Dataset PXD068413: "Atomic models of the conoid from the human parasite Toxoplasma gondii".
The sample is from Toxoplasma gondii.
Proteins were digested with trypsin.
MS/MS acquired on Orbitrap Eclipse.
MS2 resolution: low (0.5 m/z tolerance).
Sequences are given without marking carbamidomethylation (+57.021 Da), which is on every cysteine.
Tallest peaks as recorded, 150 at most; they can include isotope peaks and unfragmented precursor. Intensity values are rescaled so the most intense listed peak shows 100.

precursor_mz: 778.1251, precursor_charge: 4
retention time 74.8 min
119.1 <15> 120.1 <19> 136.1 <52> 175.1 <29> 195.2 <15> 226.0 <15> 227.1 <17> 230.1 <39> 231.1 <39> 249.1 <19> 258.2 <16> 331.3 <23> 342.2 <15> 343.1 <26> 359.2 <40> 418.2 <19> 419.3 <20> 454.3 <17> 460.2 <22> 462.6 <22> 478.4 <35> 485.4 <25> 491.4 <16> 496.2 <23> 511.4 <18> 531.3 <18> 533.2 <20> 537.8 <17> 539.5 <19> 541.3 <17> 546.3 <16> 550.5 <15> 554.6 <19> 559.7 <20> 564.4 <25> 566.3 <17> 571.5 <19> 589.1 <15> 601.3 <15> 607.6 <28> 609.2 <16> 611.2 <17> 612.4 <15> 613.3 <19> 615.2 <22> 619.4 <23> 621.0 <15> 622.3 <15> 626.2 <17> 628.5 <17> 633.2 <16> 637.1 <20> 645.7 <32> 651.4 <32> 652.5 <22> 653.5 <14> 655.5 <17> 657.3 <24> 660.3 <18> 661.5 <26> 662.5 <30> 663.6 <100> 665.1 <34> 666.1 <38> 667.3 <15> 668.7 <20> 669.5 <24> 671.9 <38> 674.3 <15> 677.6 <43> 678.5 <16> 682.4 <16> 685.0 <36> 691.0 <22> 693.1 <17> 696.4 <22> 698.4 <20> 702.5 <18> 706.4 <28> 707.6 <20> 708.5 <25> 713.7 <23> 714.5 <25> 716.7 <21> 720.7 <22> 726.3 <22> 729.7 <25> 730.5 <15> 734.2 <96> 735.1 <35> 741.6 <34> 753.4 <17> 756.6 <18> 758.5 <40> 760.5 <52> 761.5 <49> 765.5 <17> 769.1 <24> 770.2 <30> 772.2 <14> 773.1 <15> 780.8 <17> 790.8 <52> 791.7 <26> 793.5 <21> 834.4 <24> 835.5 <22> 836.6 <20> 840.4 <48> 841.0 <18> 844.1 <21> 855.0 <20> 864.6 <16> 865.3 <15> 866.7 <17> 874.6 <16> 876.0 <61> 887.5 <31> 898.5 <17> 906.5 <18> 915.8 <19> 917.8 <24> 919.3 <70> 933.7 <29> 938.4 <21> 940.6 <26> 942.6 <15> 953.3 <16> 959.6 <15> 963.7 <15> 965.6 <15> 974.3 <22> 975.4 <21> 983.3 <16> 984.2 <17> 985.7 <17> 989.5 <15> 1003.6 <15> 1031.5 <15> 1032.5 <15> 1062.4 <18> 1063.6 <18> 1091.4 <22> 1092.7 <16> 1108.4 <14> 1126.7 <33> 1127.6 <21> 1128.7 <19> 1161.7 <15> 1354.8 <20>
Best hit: TQTFSTYSDNQSAVLIQVYEGERPM[+15.9949]TK (99%)
Bonds covered: 14 of 26
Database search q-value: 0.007
Taxon: Toxoplasma gondii
Order not fixed by the main ion series: T1-Q2, S5-T6, Y7-D9, S12-A13, Q17-V18, G21-K27
Fragment ions: 834.4 y7, 963.7 y8, 1126.7 y9, 677.6 y11++, 734.2 y12++, 790.8 y13++, 840.4 y14++, 919.3 y16++, 983.3 y17++, 230.1 b2, 331.3 b3, 478.4 b4, 666.1 b6, 1031.5 b9, 898.5 b8-H2O, 120.1 immonium F, 136.1 immonium Y, 667.3 b6 iso1, 1127.6 y9 iso1